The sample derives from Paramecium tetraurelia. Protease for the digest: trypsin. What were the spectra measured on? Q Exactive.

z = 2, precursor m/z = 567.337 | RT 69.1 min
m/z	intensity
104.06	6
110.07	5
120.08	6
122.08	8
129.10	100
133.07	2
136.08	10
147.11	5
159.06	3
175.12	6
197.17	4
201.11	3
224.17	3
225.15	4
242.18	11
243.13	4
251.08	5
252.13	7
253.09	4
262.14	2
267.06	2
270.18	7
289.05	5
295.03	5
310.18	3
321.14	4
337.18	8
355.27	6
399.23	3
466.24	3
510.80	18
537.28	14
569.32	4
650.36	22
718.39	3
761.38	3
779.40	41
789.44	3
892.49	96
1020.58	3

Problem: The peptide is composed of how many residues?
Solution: 9 residues in total.

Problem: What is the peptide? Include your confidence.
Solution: LKLELAQYR
Assignment confidence: very high

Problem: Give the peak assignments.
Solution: 175.12 is y1 | 466.24 is y3 | 537.28 is y4 | 650.36 is y5 | 779.40 is y6 | 892.49 is y7 | 1020.58 is y8 | 510.80 is y8²⁺ | 242.18 is b2 | 355.27 is b3 | 761.38 is y6-H2O | 243.13 is internal LE | 136.08 is imm. Y

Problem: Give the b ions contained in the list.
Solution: b2 and b3.

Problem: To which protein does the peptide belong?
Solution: ATP synthase subunit alpha (GSPATT00039376001, A0DB02), residues 412 to 420 (other genes whose proteins hold it: 4).

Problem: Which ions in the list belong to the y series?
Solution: y1, y3, y4, y5, y6, y7 and y8.

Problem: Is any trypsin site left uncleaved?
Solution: Missed cleavages: 1; C-terminal to K2.